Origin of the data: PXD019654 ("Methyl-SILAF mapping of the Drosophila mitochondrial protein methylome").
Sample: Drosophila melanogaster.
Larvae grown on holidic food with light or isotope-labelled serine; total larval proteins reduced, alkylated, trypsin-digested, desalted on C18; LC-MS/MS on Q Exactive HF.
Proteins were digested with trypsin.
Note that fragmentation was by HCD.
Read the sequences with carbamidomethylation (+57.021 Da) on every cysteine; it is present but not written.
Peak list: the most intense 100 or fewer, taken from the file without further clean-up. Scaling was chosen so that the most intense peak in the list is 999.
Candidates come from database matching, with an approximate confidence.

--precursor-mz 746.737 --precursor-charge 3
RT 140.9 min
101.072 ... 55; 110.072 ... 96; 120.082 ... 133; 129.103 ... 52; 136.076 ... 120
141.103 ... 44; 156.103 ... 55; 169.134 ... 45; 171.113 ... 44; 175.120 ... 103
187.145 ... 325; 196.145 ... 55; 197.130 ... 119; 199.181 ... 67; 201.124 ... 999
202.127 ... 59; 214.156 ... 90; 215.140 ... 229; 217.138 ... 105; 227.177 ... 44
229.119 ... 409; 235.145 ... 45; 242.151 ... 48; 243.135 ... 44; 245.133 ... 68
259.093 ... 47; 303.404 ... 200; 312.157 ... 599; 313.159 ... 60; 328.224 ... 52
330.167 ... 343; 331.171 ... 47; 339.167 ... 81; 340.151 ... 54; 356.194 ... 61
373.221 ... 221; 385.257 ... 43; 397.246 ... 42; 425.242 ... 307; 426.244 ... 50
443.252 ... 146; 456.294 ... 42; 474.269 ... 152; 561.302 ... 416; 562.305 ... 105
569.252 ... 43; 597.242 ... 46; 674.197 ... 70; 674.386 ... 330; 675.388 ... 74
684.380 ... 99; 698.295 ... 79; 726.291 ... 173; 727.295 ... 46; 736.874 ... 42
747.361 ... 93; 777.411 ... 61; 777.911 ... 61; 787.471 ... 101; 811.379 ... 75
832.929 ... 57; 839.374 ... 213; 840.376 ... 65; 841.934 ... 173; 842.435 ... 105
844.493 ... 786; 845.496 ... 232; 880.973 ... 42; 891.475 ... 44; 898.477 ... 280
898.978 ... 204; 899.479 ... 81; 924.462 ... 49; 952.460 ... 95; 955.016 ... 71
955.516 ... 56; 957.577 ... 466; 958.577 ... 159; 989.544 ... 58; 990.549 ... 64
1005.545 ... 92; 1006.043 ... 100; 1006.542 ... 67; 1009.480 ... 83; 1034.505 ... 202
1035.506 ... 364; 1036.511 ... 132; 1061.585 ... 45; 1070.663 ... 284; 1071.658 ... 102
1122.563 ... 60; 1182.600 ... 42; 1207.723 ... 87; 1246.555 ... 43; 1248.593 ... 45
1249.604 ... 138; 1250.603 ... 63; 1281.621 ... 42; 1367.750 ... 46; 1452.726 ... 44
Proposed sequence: DITILEADCHLLGLLSTPTR [confident]
Modified residues: only the fixed ones
Molecular formula: C97H164N26O32S
Theoretical neutral mass: 2237.1726 Da
Backbone bonds with an ion: 16 of 19
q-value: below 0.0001
Protein: RH13070p (mRpS28, Q8SX15)
Taxon: Drosophila melanogaster
Measured neutral mass: 2237.189 Da
Order not shown by the fragments: D1-I2, A7-D8, P18-T19
Marked peaks: a2 (201.124); y8 (844.493); b3-H2O (312.157); y9 (957.577); y5 (561.302); b2 (229.119); b3 (330.167); y6 (674.386); internal IT-CO (187.145); b4-H2O (425.242); y10 (1070.663); y16++ (898.477); y8 isotope (845.496); internal IT (215.140); y3 (373.221); y16++ isotope (898.978); y15++ (841.934); y9 isotope (958.577); y4 (474.269); b4 (443.252); internal IT-H2O (197.130); y15++ isotope (842.435); y5 isotope (562.305); y1 (175.120); y10 isotope (1071.658); y7 (787.471); y18++ isotope (1006.043); y12++ (684.380); immonium H (110.072); y18++ (1005.545); y11 (1207.723); y16++ 2nd isotope (899.479); y6 isotope (675.388); y17++ (955.016); y18++ 2nd isotope (1006.542); internal IL-CO (199.181); y14++ isotope (777.911); y14++ (777.411); y3-NH3 (356.194); b3-H2O isotope (313.159); a2 isotope (202.127); y15-H2O++ (832.929); y17++ isotope (955.516); internal ITI (328.224); b4-H2O isotope (426.244); b3 isotope (331.171); y12 (1367.750); internal IL (227.177); internal LE (243.135); internal LG (171.113); b11 (1281.621)